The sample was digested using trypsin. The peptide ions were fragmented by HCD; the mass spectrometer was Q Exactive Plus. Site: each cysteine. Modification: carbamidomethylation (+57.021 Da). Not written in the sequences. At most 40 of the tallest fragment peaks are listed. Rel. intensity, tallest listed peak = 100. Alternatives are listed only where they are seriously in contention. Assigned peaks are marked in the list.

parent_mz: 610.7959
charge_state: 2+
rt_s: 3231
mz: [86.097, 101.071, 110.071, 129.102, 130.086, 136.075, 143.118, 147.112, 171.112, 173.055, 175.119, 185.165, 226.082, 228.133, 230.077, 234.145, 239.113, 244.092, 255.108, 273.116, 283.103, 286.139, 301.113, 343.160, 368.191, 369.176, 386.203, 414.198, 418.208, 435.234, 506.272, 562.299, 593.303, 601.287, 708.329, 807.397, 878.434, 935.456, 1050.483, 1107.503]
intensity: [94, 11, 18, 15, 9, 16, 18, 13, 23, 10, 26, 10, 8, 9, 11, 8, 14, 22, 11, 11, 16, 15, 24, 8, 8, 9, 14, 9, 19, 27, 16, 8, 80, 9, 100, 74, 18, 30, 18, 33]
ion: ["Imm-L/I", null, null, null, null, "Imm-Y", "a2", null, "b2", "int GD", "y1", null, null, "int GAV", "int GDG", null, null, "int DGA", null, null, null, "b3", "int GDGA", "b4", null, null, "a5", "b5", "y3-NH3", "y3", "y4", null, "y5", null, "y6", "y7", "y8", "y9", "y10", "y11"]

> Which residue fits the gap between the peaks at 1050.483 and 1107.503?
Peak-to-peak difference 57.020; matches glycine (G), residue mass 57.021.

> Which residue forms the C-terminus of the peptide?
R, arginine.

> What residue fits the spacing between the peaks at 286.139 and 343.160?
The two peaks differ by 57.021; this matches glycine (G), residue mass 57.021.

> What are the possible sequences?
LGDGAVDSAPYR (confidence 0.90)

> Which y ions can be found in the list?
y1, y3, y4, y5, y6, y7, y8, y9, y10 and y11.

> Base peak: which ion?
You are looking at y6 at m/z 708.329, which corresponds to the last 6 residues (DSAPYR), charge 1+.

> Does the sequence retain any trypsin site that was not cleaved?
It has none.